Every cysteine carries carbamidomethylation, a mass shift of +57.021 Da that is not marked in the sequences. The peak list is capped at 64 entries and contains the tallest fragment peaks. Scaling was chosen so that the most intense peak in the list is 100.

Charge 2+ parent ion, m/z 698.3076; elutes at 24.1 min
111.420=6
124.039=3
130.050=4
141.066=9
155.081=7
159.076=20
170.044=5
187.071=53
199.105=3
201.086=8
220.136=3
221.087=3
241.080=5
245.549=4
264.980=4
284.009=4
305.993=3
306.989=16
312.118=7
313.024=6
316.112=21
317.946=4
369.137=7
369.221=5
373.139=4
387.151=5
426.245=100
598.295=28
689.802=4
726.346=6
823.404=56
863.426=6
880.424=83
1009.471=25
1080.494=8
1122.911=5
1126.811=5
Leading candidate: GEEAEGPGAGDGPPR (prob. 99%)
Modified residues: none; Theoretical neutral mass: 1394.6062 Da; Precursor error: -4.0 ppm; Explained intensity: 80%; Bonds covered: 9 of 14; Observed mass: 1394.601 Da; Residues the ladder does not order: G1-E2, G8-A9, G10-D11, P13-R15
Assigned peaks: 369.22 is y3; 426.25 is y4; 598.30 is y6; 726.35 is y8; 823.40 is y9; 880.42 is y10; 1009.47 is y11; 1080.49 is y12; 187.07 is b2; 316.11 is b3; 387.15 is b4; 369.14 is b4-18; 159.08 is a2; 689.80 is prec-17(2+); 155.08 is int(GP); 201.09 is int(EA)

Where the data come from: The sample was taken from Homo sapiens. The spectra were recorded with HCD fragmentation.